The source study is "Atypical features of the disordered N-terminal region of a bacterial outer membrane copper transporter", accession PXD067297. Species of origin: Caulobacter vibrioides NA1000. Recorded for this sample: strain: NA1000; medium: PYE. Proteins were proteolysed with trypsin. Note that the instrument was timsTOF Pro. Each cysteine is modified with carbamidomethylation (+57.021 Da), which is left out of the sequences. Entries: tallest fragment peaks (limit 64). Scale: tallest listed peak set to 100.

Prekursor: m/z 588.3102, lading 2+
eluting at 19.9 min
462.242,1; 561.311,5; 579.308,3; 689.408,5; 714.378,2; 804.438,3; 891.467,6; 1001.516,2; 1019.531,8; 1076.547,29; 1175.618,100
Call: VGGASDKVTWR, probability 99%
Formula: C51H82N16O16; Calculated mass: 1174.6095 Da; Matched intensity: 100%; Backbone bonds with an ion: 8 of 10; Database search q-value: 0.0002; Protein's organism: Caulobacter vibrioides; Measured neutral mass: 1174.606 Da; Termini: one end was not made by the enzyme; Residues the ladder does not order: G3-A4, T9-W10
Ion assignments: 462.242 = y3, 561.311 = y4, 579.308 = precursor-H2O^2, 689.408 = y5, 714.378 = b8, 804.438 = y6, 891.467 = y7, 1001.516 = b10, 1019.531 = y9, 1076.547 = y10, 1175.618 = precursor